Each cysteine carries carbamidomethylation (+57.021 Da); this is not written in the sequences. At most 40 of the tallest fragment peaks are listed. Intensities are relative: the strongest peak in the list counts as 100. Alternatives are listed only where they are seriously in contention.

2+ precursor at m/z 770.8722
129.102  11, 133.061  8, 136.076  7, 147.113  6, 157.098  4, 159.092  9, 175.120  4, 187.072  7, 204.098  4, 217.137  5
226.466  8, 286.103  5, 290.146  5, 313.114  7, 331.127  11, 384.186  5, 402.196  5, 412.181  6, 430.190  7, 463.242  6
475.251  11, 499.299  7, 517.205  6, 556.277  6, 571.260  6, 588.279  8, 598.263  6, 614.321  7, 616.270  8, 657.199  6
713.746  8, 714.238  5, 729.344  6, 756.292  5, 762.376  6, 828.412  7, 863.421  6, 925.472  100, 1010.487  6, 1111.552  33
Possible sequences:
  VGSGEWPVDDNPLR: near certain, 99%
Theoretical neutral mass: 1539.7318 Da
Precursor mass error: -1.2 ppm
Share of listed intensity explained: 65%
Backbone bonds with an ion: 8 of 13
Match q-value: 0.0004
Interpreted peaks: 175.12 y1 +R, 499.30 y4 +NPL, 614.32 y5 +D, 729.34 y6 +D, 828.41 y7 +V, 925.47 y8 +P, 463.24 y8++, 1111.55 y9 +W, 556.28 y9++, 157.10 b2 +VG, 430.19 b5 +SGE, 616.27 b6 +W, 412.18 b5-H2O, 598.26 b6-H2O, 129.10 a2, 402.20 a5, 588.28 a6, 187.07 int. GE, 159.09 imm. W

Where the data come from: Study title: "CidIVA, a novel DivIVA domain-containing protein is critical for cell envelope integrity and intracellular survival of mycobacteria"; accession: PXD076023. Experimental condition: organism: Mycobacterium smegmatis; material: cell lysate immunoprecipitate; treatment: anti-FLAG pull-down; time: 12 h growth. The proteins had been digested by trypsin. Measured on orbitrap (HCD).